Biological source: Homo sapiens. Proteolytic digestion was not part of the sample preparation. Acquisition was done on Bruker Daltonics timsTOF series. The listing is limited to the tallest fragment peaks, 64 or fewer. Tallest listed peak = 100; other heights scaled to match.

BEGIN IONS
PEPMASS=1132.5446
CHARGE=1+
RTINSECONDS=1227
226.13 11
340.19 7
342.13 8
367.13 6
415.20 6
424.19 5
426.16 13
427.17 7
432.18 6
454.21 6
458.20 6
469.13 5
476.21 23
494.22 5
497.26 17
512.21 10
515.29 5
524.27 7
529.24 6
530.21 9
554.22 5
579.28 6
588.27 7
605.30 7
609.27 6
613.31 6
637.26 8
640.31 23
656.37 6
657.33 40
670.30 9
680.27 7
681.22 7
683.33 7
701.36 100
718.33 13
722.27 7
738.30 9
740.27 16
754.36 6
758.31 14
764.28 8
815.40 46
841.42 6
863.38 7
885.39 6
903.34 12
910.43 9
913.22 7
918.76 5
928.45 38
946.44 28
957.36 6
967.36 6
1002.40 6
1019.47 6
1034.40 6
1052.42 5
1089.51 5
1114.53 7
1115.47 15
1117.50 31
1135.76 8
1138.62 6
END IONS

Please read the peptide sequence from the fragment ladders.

The precursor's neutral mass is 1131.537 Da, given m/z 1132.5446 and charge 1+.

From the C-terminus, the y series, with water plus one proton (19.018) as its origin:
y 476.21: +457.19 = a stretch of undetermined residues
y 701.36: +225.15 = maybe K + P; order not shown
y 815.40: +114.04 = N
y 946.44: +131.04 = M
End of the y ladder to MH+: 186.10 = maybe S + V; order not shown

Reading from the N-terminal end, the b series starts at a proton (1.007):
b 432.18: +431.17 = a stretch of undetermined residues
b 529.24: +97.06 = P
b 657.33: +128.09 = K
b 841.42: +184.09 = maybe P + S; order not shown
b 928.45: +87.03 = S
Beyond the last b ion, up to the whole peptide (MH+, less water): 186.08 = W

Reading, N- to C-terminus: <186.10>MNPK<184.09>SW (unresolved stretches are given as masses).

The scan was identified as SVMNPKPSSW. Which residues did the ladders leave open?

186.10 Da is SV, whose residues add up to 186.100.
184.09 Da is PS, whose residues add up to 184.085.
The whole peptide comes to 1131.538 Da, against 1131.537 measured.

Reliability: 99%
Annotated peaks:
ion	m/z
y4+	476.21
y6+	701.36
y7+	815.40
y8+	946.44
b4+	432.18
b5+	529.24
b6+	657.33
b8+	841.42
b9+	928.45
y4-H2O+	458.20
y6-H2O+	683.33
b5-NH3+	512.21
b6-NH3+	640.31
b9-H2O+	910.43
parent-H2O+	1114.53
NPK internal	340.19